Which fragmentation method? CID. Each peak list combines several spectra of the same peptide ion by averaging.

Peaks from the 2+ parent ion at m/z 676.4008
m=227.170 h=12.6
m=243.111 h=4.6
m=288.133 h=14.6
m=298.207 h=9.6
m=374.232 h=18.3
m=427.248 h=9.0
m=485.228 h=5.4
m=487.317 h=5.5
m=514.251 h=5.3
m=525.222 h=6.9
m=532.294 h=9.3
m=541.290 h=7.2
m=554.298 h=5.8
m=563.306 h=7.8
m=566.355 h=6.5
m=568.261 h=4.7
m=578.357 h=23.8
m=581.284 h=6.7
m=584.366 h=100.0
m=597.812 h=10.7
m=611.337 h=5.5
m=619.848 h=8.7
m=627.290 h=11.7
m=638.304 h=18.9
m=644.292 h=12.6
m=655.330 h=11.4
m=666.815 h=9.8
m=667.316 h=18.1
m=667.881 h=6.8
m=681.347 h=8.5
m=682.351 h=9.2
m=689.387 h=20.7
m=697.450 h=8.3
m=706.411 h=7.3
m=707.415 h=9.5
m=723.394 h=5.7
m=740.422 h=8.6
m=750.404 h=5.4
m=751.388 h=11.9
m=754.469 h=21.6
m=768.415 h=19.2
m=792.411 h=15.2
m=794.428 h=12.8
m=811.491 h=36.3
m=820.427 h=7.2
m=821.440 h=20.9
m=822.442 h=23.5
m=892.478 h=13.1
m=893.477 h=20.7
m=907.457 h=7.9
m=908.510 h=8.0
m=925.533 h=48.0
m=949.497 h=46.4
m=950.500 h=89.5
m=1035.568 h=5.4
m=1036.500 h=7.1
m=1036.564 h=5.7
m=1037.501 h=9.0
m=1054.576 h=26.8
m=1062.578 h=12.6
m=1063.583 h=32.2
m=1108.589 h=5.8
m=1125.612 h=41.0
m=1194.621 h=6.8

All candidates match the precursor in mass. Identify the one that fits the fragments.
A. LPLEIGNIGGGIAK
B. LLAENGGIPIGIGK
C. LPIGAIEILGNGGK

The answer is B.

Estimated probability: 99%
Explained peaks:
b(2)	227.170
b(3)	298.207
y(4)	374.232
b(4)	427.248
y(5)	487.317
b(5)	541.290
y(12)-H2O++	554.298
y(12)++	563.306
b(6)-NH3	581.284
y(6)	584.366
y(13)-NH3++	611.337
y(13)++	619.848
b(7)-NH3	638.304
b(7)	655.330
p-NH3++	667.881
y(7)	697.450
a(8)	740.422
b(8)-H2O	750.404
b(8)-NH3	751.388
y(8)	754.469
b(8)	768.415
y(9)	811.491
y(10)-NH3	908.510
y(10)	925.533
b(11)	1035.568
y(11)-H2O	1036.564
y(11)	1054.576
y(12)-NH3	1108.589
y(12)	1125.612